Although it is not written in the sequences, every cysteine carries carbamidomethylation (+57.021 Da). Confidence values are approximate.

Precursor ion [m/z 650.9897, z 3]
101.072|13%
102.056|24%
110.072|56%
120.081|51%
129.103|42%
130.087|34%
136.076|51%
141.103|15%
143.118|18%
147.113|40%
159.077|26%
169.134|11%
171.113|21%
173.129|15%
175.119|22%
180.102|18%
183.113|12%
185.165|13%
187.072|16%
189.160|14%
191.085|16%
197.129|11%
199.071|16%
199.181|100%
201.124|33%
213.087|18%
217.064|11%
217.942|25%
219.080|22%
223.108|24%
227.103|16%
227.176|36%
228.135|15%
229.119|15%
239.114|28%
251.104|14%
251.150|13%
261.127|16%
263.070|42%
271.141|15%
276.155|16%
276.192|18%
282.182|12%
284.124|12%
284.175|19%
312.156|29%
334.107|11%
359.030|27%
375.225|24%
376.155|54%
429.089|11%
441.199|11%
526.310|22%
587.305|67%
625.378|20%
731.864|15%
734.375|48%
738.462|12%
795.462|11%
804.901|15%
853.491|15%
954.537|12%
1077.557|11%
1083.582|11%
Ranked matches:
  M[Oxidation]DILSYEETDIVK[GG]HK (99%)
Formula: C84H135N21O30S
Mass error: +3.5 ppm
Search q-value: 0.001
Precursor neutral mass: 1949.947 Da
Residues whose order the peaks leave open: M1-D2, S5-E7
Fragment assignments:
102.06,imm. E
110.07,imm. H
129.10,y1-18
130.09,y1-17
136.08,imm. Y
147.11,y1
199.07,b2-64
263.07,b2
284.18,y2
312.16,b3-64
376.16,b3
526.31,y3
625.38,y4
731.86,y11(2+)
738.46,y5
853.49,y6
954.54,y7
1083.58,y8

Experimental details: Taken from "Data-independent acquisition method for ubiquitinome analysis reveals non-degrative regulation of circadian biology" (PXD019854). The sample was prepared from Homo sapiens. Recorded for this sample: strain: U2OS; material: cells; treatment: MG132 (proteasome inhibitor); dose: 10 µM; time: 4 h; medium: DMEM with 10% fetal bovine serum; extract: diGly (K-ε-GG) antibody enrichment; fraction: pool P1. Proteins were digested with trypsin. Mass spectrometer Q Exactive, fragmentation HCD.